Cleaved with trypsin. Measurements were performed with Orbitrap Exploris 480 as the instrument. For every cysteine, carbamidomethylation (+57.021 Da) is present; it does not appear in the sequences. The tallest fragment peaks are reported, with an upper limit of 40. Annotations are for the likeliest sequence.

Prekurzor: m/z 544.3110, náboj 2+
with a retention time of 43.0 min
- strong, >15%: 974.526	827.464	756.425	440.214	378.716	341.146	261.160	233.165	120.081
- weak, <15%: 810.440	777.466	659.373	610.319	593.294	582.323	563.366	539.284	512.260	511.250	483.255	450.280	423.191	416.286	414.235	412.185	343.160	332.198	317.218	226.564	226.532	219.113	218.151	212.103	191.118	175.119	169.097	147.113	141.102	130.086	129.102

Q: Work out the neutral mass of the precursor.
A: 1086.607 Da, where the mass equals 2 times (m/z − 1.00728).

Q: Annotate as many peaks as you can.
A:
233.165  a2
261.160  b2
756.425  y7
120.081  imm. F
827.464  y8
378.716  y7^2+
440.214  int(PNEV)
341.146  int(PNE)
974.526  y9
129.102  y1-18
317.218  y3
659.373  y6
610.319  int(PNEVVA)
539.284  int(PNEVV)
147.113  y1
416.286  y4
212.103  int(PN)
191.118  int(FA-28)
412.185  int(APNE)
218.151  y2
332.198  b3
343.160  int(NEV)
219.113  int(FA)
141.102  int(AP-28)
810.440  y8-17
414.235  y8^2+
130.086  y1-17
169.097  int(AP)

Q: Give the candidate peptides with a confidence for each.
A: IFAPNEVVAK
Confidence: high

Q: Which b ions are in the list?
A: b2 and b3.